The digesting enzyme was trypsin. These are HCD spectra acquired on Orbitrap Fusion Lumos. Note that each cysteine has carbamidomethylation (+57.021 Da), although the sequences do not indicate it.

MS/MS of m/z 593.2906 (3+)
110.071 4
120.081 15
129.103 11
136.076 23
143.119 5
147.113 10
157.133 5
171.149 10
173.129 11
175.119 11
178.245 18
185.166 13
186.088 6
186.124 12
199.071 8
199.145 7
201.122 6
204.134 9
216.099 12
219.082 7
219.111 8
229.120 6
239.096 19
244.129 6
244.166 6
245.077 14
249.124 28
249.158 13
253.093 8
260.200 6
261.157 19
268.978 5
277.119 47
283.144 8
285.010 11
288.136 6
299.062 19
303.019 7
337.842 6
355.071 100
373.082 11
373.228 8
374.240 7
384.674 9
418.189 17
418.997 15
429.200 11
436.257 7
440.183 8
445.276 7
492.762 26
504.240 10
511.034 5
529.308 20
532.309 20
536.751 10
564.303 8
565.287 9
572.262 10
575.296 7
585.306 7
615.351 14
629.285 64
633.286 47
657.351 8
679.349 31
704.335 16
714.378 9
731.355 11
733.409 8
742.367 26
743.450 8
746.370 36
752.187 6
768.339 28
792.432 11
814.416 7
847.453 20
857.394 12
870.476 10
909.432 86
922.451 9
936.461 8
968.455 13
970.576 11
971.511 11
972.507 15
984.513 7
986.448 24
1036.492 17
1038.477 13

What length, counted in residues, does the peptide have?
16 residues in total.

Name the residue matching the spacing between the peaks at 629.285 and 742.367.
The separation is 113.082, consistent with leucine or isoleucine (L/I) at residue mass 113.084.

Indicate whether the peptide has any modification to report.
Yes. Reportable: oxidation on M1 and oxidation on M11.

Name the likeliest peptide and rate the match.
M(ox)RNPGGIDEIM(ox)SAINK
Probability correct: 99%

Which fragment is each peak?
629.29 [b(6)]; 679.35 [y(6)]; 742.37 [b(7)]; 986.45 [b(9)]; 532.31 [y(5)]; 261.16 [y(2)]; 418.19 [b(3)]; 1036.49 [y(9)]; 972.51 [y(9)-CH4SO]; 615.35 [y(6)-CH4SO]; 857.39 [b(8)]; 792.43 [y(7)]; 429.20 [b(8)++]; 129.10 [y(1)-H2O]; 572.26 [b(5)]; 147.11 [y(1)]; 565.29 [b(6)-CH4SO]; 714.38 [a(7)]; 374.24 [y(3)]; 445.28 [y(4)]; 575.30 [y(10)++]; 244.13 [y(2)-NH3]

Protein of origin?
Glutamine synthetase (gln-3, Q9U307), residues 266 to 281.

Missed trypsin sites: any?
Missed cleavages: 1; C-terminal to R2.

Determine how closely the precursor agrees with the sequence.
The theoretical m/z is 593.2906, which gives an error of +0.1 ppm.